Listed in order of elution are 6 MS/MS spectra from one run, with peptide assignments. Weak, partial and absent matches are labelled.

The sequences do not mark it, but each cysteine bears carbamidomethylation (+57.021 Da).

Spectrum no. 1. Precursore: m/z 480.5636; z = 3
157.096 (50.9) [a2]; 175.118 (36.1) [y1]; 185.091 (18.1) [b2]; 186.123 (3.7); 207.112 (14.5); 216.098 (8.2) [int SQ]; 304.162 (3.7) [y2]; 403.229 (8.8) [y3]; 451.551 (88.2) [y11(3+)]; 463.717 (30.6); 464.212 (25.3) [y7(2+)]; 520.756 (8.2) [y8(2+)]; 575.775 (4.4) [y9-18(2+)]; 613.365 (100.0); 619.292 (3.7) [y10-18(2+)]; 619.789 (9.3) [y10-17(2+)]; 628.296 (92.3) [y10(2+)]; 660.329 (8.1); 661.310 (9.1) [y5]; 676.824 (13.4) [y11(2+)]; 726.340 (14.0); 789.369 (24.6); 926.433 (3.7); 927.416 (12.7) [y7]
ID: SPSQLHEEQ(deam)VER (0.35); else SPSQ(deam)LHEEQVER (0.20)
Positional isomers that this scan does not fully resolve.

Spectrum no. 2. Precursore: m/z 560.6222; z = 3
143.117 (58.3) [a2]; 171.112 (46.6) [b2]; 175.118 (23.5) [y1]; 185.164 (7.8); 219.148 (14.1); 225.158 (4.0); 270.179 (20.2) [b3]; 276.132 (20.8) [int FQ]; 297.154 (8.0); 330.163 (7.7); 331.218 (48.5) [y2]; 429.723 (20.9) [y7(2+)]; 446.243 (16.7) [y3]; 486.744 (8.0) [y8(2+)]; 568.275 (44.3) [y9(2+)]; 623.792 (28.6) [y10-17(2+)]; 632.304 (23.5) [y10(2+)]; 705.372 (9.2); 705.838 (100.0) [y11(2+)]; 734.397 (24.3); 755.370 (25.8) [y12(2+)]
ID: GLVFQYNPVTN(deam)DRR (0.95)
Chemical formula: C74H114N22O23
Bond coverage: 9 of 13
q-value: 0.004
Stretches of unproven order: G1-L2, P8-N11

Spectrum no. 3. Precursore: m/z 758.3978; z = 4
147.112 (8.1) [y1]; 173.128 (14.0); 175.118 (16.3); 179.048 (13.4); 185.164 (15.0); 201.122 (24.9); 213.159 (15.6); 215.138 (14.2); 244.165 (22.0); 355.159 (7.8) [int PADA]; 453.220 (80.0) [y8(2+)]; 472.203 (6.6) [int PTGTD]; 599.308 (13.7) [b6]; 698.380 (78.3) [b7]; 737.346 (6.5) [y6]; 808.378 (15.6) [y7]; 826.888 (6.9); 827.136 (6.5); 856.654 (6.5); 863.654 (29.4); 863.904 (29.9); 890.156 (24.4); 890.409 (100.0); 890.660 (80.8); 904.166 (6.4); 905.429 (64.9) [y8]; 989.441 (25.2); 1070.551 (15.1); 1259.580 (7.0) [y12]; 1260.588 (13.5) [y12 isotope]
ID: AVDKNAVPTGTDLFLKVPADAPAGEQEFK as its M+2 isotope (0.90)
Chemical formula: C136H214N34O44
Bond coverage: 7 of 28
Stretches of unproven order: A1-A6, P8-V17, P18-A21, G24-F28

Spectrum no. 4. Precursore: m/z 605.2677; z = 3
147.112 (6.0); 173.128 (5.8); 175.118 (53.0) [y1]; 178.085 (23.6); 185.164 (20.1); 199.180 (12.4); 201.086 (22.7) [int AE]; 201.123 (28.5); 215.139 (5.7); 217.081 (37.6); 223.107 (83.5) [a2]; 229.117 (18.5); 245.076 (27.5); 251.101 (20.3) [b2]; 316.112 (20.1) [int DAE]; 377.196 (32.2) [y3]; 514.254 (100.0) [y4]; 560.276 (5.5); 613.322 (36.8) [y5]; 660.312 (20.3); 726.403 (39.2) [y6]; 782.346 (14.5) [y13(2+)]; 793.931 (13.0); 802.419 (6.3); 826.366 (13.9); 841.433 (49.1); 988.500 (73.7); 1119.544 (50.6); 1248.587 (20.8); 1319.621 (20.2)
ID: YSN(deam)DAEMFELVHAMR (0.90)
Chemical formula: C78H116N20O26S2
Bond coverage: 6 of 14
Stretches of unproven order: Y1-S2, N3-E9, A13-M14

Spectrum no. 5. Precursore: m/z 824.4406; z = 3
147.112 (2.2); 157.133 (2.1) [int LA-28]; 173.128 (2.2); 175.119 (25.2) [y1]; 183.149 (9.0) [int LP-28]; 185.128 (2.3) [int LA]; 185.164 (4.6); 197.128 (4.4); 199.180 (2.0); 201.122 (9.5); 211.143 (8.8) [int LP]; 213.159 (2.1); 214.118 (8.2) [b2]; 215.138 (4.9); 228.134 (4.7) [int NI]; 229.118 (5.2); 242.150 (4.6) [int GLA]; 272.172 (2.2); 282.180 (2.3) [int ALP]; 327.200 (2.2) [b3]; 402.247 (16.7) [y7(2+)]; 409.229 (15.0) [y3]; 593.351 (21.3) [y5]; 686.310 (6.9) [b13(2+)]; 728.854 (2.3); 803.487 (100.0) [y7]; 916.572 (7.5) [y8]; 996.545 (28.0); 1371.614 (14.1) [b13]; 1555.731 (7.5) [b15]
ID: VNIIGEHTDYN(deam)GGLALPIALPHR (0.90)
Chemical formula: C111H175N31O33
Bond coverage: 8 of 22
Stretches of unproven order: V1-N2, I4-G13, L14-A15, P17-I18, A19-L20, P21-H22

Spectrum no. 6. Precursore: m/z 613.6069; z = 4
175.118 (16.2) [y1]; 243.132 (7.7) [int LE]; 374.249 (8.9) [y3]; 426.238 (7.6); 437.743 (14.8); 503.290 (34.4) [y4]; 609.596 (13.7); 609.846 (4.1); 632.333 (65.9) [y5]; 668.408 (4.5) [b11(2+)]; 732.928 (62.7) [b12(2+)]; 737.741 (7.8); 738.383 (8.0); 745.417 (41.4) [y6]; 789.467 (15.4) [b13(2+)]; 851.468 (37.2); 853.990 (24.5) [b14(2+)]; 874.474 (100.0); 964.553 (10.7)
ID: KLVDTWLRPLLEIEIEQ(deam)AKR (0.90)
Chemical formula: C112H187N29O32
Bond coverage: 8 of 19
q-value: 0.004
Stretches of unproven order: K1-L11, A18-K19

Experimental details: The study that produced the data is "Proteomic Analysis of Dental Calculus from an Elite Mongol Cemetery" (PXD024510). Recorded for this sample: organism: Homo sapiens; material: dental calculus (archaeological); extract: SP3 protein extraction, trypsin digest. Protease: trypsin. Analysis was carried out on Q Exactive.